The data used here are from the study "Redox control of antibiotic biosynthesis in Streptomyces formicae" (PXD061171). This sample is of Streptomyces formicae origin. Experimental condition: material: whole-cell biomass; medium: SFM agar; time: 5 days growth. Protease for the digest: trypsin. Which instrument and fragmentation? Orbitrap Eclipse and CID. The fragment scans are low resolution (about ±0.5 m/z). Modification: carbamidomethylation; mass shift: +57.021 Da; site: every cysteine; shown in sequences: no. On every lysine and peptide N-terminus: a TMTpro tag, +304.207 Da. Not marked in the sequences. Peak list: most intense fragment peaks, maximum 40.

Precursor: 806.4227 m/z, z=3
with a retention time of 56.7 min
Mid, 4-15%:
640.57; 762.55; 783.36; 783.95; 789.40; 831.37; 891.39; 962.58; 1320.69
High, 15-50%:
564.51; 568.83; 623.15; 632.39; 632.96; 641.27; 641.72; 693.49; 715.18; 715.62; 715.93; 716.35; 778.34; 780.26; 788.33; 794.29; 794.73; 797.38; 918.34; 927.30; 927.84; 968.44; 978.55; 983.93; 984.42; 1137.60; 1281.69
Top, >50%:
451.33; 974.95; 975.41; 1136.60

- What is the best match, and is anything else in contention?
  QSLEESGTPSESTDTLK (confident)

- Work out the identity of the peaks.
  y1 451.33; y2 564.51; b8++ 568.83; y9-H2O++ 632.39; y9++ 641.27; b4 or y4-H2O 762.55; b5 891.39; b15++ 927.84; y6 968.44; b16-H2O++ 974.95; b6 978.55; b16++ or y16-H2O++ 983.93; b8 1136.60; b8 13C 1137.60; y9 1281.69; b10 1320.69